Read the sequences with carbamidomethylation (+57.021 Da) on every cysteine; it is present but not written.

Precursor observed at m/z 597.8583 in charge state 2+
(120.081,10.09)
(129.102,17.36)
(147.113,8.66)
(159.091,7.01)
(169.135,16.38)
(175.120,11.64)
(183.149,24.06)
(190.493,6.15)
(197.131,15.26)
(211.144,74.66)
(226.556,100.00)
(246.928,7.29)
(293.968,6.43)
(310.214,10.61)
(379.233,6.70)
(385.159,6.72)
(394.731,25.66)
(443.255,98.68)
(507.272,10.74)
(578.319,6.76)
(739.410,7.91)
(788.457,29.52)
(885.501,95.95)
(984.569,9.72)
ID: LPVPPLASTTAK
Estimated probability: 99%
Other possibilities: none close
Modified residues: none
Molecular formula: C55H95N13O16
Bond coverage: 6 of 11
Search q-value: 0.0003
Annotation:
(120.081,10.09) "none"
(129.102,17.36) "y1-H2O"
(147.113,8.66) "y1"
(159.091,7.01) "none"
(169.135,16.38) "internal PV-CO"
(175.120,11.64) "none"
(183.149,24.06) "a2"
(190.493,6.15) "none"
(197.131,15.26) "internal PV"
(211.144,74.66) "b2"
(226.556,100.00) "none"
(246.928,7.29) "none"
(293.968,6.43) "none"
(310.214,10.61) "b3"
(379.233,6.70) "internal PPLA"
(385.159,6.72) "none"
(394.731,25.66) "y8(2+)"
(443.255,98.68) "y9(2+)"
(507.272,10.74) "y5"
(578.319,6.76) "y6"
(739.410,7.91) "none"
(788.457,29.52) "y8"
(885.501,95.95) "y9"
(984.569,9.72) "y10"

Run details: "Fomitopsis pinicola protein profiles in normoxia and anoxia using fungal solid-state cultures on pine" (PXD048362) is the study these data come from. Sample from Fomitopsis pinicola. Peptides were produced with trypsin as the protease. MS/MS acquired on Orbitrap Exploris 480.